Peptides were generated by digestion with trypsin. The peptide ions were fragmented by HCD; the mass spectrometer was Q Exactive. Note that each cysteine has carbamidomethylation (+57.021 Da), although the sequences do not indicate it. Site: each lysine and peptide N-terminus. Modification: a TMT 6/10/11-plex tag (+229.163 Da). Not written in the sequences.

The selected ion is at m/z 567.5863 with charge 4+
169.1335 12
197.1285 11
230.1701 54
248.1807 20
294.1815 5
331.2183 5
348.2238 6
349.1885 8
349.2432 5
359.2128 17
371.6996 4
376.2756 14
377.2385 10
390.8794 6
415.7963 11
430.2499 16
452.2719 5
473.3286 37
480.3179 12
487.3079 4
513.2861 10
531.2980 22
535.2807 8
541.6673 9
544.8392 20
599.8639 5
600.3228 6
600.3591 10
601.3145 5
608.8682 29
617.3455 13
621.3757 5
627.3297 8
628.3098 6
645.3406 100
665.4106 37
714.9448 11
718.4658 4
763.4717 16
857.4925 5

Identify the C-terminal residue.
Lysine, symbol K.

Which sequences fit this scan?
EATNPPVIQEEKPK
Confidence: very strong

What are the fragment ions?
mz,ion
376.2756,y1
473.3286,y2
415.7963,y3(2+)
480.3179,y4(2+)
544.8392,y5(2+)
608.8682,y6(2+)
665.4106,y7(2+)
714.9448,y8(2+)
763.4717,y9(2+)
541.6673,y10(3+)
359.2128,b1
430.2499,b2
531.2980,b3
645.3406,b4
599.8639,y6-H2O(2+)
600.3591,y6-NH3(2+)
513.2861,b3-H2O
627.3297,b4-H2O
628.3098,b4-NH3
331.2183,a1
617.3455,a4
169.1335,int PV-CO
197.1285,int PV
294.1815,int PPV
487.3079,int EK
230.1701,cleaved tag

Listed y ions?
y1, y2, y3, y4, y5, y6, y7, y8, y9 and y10.

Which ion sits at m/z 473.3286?
The m/z 473.3286 peak is y2, meaning the last 2 residues (PK), charge 1+.

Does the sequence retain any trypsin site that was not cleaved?
Count: 0.

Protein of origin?
Protein disulfide-isomerase A3 (PDIA3, P30101), residues 483 to 496.